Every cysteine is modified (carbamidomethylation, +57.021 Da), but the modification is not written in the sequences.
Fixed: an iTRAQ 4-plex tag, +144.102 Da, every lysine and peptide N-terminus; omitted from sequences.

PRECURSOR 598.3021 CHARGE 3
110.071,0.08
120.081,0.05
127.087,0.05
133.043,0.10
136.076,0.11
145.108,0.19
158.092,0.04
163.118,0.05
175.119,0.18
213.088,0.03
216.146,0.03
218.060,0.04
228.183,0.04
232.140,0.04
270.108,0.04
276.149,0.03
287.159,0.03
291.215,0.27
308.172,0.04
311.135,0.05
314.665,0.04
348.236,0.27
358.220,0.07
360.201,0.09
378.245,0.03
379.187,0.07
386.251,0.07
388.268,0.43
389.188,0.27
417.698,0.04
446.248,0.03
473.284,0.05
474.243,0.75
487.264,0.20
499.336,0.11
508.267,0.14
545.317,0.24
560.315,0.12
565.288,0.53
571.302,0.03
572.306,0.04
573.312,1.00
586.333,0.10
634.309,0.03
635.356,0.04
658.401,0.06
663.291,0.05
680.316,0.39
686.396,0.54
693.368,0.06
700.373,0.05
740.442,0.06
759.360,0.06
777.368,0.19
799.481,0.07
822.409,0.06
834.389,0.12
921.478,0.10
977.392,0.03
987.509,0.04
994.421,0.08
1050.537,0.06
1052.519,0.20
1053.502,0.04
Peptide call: SGANVLICGPN(+0.98)GCGK [99%]
PTMs: deamidation on N11
Molecular formula: C68[13C]6H125N21[15N]2O24S2
Calculated mass: 1791.8851 Da
Matched intensity: 66%
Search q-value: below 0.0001
Source protein: ATP-binding cassette sub-family D member 3 (Abcd3, P55096)
Residues: 465-479
Precursor neutral mass: 1791.884 Da
What each peak is: 291.22 (y1 +K); 348.24 (y2 +G); 508.27 (y3 +C); 565.29 (y4 +G); 680.32 (y5 +N(+0.98)); 777.37 (y6 +P); 389.19 (y6++); 834.39 (y7 +G); 417.70 (y7++); 994.42 (y8 +C); 232.14 (b1 +S); 360.20 (b3 +GA); 474.24 (b4 +N); 573.31 (b5 +V); 686.40 (b6 +L); 799.48 (b7 +I); 663.29 (y5-NH3); 977.39 (y8-NH3); 446.25 (a4); 545.32 (a5); 658.40 (a6); 213.09 (internal PN(+0.98)); 218.06 (internal CG); 270.11 (internal GPN(+0.98)); 133.04 (imm. C(cam)); 145.11 (intact tag)

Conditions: Sample origin: Mus musculus. Sample details: material: sperm; itraq mix: Cmtm4 knockout and wild type. Enzyme used for proteolysis: trypsin. The mass spectrometer used for acquisition was Q Exactive.